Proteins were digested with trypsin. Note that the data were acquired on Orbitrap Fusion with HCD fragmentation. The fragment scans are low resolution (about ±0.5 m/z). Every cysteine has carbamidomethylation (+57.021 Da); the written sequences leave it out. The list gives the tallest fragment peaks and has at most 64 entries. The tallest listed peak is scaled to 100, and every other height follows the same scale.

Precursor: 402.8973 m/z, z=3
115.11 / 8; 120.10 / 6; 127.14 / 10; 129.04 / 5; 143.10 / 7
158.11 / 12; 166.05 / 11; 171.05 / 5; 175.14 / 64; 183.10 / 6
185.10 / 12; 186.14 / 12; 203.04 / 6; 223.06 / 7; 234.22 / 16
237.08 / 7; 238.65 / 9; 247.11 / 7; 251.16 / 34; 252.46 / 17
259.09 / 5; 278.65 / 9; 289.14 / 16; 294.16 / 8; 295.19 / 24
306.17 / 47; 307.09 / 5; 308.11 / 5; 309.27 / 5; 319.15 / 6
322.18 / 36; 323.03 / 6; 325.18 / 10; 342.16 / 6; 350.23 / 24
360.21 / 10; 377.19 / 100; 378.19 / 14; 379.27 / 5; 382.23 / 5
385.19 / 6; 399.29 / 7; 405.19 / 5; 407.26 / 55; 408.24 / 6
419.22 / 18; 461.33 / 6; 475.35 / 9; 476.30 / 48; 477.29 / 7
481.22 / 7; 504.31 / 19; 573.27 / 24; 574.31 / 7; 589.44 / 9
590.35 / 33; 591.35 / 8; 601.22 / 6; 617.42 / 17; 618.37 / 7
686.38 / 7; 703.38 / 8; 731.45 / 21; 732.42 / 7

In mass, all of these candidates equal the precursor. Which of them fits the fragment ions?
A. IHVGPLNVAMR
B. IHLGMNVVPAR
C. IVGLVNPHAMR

The answer is A, IHVGPLNVAMR.

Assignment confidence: very high
Peak labels:
158.11  y1-NH3
175.14  y1
238.65  y4++
251.16  b2
289.14  y2-NH3
306.17  y2
322.18  a3
350.23  b3
360.21  y3-NH3
377.19  y3
378.19  y3 isotope
407.26  b4
408.24  b4 isotope
476.30  y4
477.29  y4 isotope
504.31  b5
573.27  y5-NH3
574.31  y5-NH3 isotope
590.35  y5
591.35  y5 isotope
617.42  b6
618.37  b6 isotope
686.38  y6-NH3
703.38  y6
731.45  b7
732.42  b7 isotope